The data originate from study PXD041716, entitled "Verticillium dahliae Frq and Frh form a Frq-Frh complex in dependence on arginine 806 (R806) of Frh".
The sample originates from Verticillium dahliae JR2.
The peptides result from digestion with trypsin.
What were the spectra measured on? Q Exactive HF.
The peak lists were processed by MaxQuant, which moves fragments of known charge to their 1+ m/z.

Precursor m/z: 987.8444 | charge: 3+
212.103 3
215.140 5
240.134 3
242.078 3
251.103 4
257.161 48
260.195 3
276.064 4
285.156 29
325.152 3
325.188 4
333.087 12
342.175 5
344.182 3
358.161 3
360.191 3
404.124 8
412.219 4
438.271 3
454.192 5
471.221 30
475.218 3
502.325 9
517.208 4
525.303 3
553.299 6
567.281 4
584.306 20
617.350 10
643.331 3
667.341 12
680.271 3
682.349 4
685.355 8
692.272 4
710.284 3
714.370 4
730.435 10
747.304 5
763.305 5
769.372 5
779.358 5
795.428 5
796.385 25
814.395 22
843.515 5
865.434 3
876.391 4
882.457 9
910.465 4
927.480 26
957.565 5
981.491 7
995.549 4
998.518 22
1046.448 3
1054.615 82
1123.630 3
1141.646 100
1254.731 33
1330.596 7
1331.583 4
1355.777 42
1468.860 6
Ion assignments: {"260.20": "y2", "502.33": "y4", "617.35": "y5", "730.44": "y6", "843.52": "y7", "957.57": "y8", "1054.62": "y9", "1141.65": "y10", "1254.73": "y11", "1355.78": "y12", "1468.86": "y13", "285.16": "b2", "342.18": "b3", "471.22": "b4", "584.31": "b5", "685.36": "b6", "814.40": "b7", "927.48": "b8", "998.52": "b9", "1330.60": "b12", "1123.63": "y10-H2O", "325.15": "b3-NH3", "454.19": "b4-NH3", "567.28": "b5-NH3", "667.34": "b6-H2O", "796.39": "b7-H2O", "981.49": "b9-NH3", "257.16": "a2", "212.10": "PN internal", "215.14": "IT internal", "276.06": "C[+57.0215]D internal", "325.19": "PNL internal", "333.09": "GC[+57.0215]D internal", "344.18": "EIT internal", "358.16": "LDE internal", "404.12": "AGC[+57.0215]D internal", "412.22": "ISPN internal", "438.27": "PNLL internal", "553.30": "PNLLD internal"}
First choice: [+57.0215]-NIGEITELAGC[+57.0215]DYLTISPNLLDELLK
Reliability: moderate, 70%
Other contenders: none found
Precursor neutral mass: 2960.511 Da